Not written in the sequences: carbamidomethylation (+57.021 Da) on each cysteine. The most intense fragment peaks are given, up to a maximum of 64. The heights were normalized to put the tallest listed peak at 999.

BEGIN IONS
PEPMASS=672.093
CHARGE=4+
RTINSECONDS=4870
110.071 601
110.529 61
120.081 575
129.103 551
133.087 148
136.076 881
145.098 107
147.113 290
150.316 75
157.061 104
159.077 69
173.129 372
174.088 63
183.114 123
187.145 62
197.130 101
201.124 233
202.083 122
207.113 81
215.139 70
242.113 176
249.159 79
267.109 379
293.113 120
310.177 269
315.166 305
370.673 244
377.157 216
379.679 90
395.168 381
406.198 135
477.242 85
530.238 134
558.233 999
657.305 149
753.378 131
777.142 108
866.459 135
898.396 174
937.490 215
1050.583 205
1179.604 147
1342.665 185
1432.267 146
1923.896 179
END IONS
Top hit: HEQYVTASINSLYELALAEKDYK
Estimated confidence: 0.99
PTMs: none
Bonds covered: 13 of 22
Source protein: Ferritin (HMPREF9195_01445, A0AA87NSR1)
Measured neutral mass: 2684.343 Da
Order not fixed by the main ion series: H1-E2, A7-L12, A18-D21
Fragment assignments: 147.113 = y1 +K | 310.177 = y2 +Y | 753.378 = y6 | 866.459 = y7 +L | 937.490 = y8 +A | 1050.583 = y9 +L | 1179.604 = y10 +E | 1342.665 = y11 +Y | 267.109 = b2 +HE | 395.168 = b3 +Q | 558.233 = b4 +Y | 657.305 = b5 +V | 379.679 = b6++ +T | 129.103 = y1-H2O | 377.157 = b3-H2O | 370.673 = b6-H2O++ | 406.198 = b7-H2O++ | 898.396 = b8-H2O | 530.238 = a4 | 159.077 = int. AS | 173.129 = int. VT-CO | 174.088 = int. NS-CO | 183.114 = int. VT-H2O | 201.124 = int. VT | 202.083 = int. NS | 293.113 = int. YE | 315.166 = int. SIN | 110.071 = immonium H | 136.076 = immonium Y

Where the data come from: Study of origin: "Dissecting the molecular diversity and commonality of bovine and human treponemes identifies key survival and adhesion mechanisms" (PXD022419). The sample: material: cell pellet. The peptides come from proteins digested with trypsin. Spectra were acquired on Q Exactive.